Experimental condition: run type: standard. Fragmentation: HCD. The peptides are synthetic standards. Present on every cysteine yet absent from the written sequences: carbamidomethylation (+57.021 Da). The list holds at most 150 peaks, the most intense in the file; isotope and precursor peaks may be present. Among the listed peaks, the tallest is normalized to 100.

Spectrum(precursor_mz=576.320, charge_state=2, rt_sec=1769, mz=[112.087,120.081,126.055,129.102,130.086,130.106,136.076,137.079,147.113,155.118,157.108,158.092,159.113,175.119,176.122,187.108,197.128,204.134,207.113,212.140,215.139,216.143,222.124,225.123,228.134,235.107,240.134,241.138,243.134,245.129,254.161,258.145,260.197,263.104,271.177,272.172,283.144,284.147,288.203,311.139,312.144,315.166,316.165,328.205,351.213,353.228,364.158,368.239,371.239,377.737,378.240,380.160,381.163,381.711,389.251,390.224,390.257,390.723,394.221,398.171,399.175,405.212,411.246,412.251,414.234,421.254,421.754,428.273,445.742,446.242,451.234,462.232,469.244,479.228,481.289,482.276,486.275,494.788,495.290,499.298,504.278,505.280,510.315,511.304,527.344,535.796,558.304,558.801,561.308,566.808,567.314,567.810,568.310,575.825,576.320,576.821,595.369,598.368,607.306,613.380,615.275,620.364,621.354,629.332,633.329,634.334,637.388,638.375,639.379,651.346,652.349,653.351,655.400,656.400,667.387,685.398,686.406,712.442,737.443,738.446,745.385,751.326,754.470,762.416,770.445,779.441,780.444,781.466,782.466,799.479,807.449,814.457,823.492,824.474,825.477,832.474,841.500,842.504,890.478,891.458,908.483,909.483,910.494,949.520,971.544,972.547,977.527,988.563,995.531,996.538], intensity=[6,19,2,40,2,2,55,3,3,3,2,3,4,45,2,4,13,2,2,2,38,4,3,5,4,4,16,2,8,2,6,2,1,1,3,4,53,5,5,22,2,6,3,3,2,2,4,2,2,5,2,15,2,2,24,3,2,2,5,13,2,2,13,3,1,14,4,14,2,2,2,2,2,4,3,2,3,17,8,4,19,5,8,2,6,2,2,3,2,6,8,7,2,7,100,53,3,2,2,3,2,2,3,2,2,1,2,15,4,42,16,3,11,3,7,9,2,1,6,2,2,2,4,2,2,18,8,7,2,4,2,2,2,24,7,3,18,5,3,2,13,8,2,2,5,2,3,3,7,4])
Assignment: YFSVQVPRR (99%)
Mods: none; Chemical formula: C53H82N16O13; Backbone bonds with an ion: 7 of 8; Neutral mass: 1150.625 Da; Stretches of unproven order: P7-R8
Assigned peaks: 175.119 y(1) +R; 428.273 y(3) +PR; 527.344 y(4) +V; 655.400 y(5) +Q; 328.205 y(5)^2; 754.470 y(6) +V; 377.737 y(6)^2; 841.500 y(7) +S; 421.254 y(7)^2; 988.563 y(8) +F; 494.788 y(8)^2; 311.139 b(2) +YF; 398.171 b(3) +S; 977.527 b(8); 157.108 y(1)-H2O; 158.092 y(1)-NH3; 411.246 y(3)-NH3; 510.315 y(4)-NH3; 638.375 y(5)-NH3; 737.443 y(6)-NH3; 823.492 y(7)-H2O; 824.474 y(7)-NH3; 971.544 y(8)-NH3; 486.275 y(8)-NH3^2; 380.160 b(3)-H2O; 479.228 b(4)-H2O; 283.144 a(2); 949.520 a(8); 567.314 prec-H2O^2; 576.320 prec^2; 159.113 int SV-CO; 187.108 int SV; 197.128 int VP; 207.113 int FS-CO; 228.134 int VQ; 235.107 int FS; 254.161 int PR; 315.166 int SVQ; 353.228 int VPR; 414.234 int SVQV; 462.232 int FSVQ; 481.289 int QVPR; 112.087 immonium R-NH3; 120.081 immonium F; 136.076 immonium Y; 137.079 immonium Y iso1; 176.122 y(1) iso1; 284.147 a(2) iso1; 312.144 b(2) iso1; 378.240 y(6)^2 iso1; 381.163 b(3)-H2O iso1; 399.175 b(3) iso1; 412.251 y(3)-NH3 iso1; 421.754 y(7)^2 iso1; 495.290 y(8)^2 iso1; 576.821 prec^2 iso1; 639.379 y(5)-NH3 iso1; 656.400 y(5) iso1; 738.446 y(6)-NH3 iso1; 825.477 y(7)-NH3 iso1; 842.504 y(7) iso1; 972.547 y(8)-NH3 iso1
Probably co-isolated: ELEKFDTLR (2+), giving 243.134 b(2); 288.203 y(2); 389.251 y(3); 504.278 y(4); 651.346 y(5); 779.441 y(6); 908.483 y(7)